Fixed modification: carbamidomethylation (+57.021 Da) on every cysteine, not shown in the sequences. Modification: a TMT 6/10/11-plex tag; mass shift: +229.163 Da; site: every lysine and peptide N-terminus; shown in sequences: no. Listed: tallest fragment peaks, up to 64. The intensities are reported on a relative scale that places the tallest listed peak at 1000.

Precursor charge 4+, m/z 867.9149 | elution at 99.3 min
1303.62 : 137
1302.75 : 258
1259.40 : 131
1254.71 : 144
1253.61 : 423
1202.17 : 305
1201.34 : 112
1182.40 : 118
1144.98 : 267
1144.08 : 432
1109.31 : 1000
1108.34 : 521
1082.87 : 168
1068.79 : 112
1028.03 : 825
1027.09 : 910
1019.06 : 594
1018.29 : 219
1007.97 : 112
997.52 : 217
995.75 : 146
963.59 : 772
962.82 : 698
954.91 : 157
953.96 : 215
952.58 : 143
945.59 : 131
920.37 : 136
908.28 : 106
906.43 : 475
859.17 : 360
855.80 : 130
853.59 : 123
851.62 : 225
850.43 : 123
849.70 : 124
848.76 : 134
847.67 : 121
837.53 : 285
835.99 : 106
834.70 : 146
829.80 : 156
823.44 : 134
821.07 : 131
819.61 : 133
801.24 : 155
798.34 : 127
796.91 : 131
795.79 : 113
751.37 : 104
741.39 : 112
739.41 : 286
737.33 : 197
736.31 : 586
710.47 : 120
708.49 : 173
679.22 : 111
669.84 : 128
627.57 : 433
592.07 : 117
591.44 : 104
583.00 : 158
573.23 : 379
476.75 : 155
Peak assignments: {"906.43": "y7", "962.82": "y16++", "1027.09": "y17++", "1108.34": "y18++", "1144.08": "y19++", "1259.40": "y21++", "1302.75": "y22++", "573.23": "b5", "736.31": "b6", "952.58": "b8", "1182.40": "b10", "1253.61": "b11", "829.80": "b14++", "751.37": "y6-H2O", "737.33": "b6 13C", "1254.71": "b11 13C"}
Matches:
- ATGGGYESDDAYQNSELSFLDIHNIHVMR	0.90
Order not fixed by the main ion series: A1-G5, S15-I22, H23-R29

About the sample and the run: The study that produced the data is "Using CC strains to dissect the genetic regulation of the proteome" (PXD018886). The specimen is from Mus musculus. Experimental condition: material: liver; strain: Collaborative Cross inbred strains (mixed); mixed: 10 Collaborative Cross mice of both sexes plus pooled reference channel. Protease for the digest: trypsin. Measured on Orbitrap Fusion Lumos (CID). Low-resolution MS/MS; allow 0.5 m/z on fragment masses.